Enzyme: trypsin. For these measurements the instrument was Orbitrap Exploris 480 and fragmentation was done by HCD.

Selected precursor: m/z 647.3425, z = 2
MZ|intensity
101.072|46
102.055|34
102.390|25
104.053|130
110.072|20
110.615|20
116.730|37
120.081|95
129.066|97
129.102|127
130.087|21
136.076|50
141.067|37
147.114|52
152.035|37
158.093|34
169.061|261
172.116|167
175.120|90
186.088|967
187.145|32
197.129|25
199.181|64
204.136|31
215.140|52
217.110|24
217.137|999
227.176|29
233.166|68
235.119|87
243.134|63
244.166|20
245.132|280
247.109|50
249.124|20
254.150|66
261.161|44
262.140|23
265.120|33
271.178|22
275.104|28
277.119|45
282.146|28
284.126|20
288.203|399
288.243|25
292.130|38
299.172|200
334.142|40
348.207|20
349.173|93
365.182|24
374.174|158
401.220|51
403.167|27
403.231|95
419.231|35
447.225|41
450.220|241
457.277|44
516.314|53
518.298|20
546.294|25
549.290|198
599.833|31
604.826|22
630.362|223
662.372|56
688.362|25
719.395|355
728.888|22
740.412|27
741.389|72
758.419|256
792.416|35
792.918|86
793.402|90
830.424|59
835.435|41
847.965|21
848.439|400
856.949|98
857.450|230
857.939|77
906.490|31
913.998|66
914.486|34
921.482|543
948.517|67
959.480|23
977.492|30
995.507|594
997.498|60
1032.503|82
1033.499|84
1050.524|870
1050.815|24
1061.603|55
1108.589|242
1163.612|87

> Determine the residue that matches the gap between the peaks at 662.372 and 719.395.
The residue mass of glycine (G) is 57.021, which matches the gap of 57.023.

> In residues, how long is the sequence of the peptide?
12 residues long.

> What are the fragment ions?
- y1, 147.11
- y2, 262.14
- y3, 349.17
- y4, 450.22
- y5, 549.29
- y6, 662.37
- y7, 719.40
- y8, 848.44
- y9, 995.51
- y10, 1108.59
- b2, 186.09
- b3, 299.17
- y1-H2O, 129.10
- y1-NH3, 130.09
- y8-H2O, 830.42
- y9-H2O, 977.49
- b2-NH3, 169.06
- b3-NH3, 282.15
- a2, 158.09
- a3, 271.18
- FEG internal, 334.14
- IFEG internal, 447.23
- imm. Q, 101.07
- imm. E, 102.06
- imm. F, 120.08

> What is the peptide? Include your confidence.
GQIFEGIVTSDK (confident, 99%)
Probably mixed in: MIEYQNLDIR, 2+, precursor 647.83. Ions: y1 175.12, b2 245.13, y2 288.20, b3 374.17, y3 403.23, y4 516.31, y5 630.36, y6 758.42, y7 921.48, y8 1050.52, y9 1163.61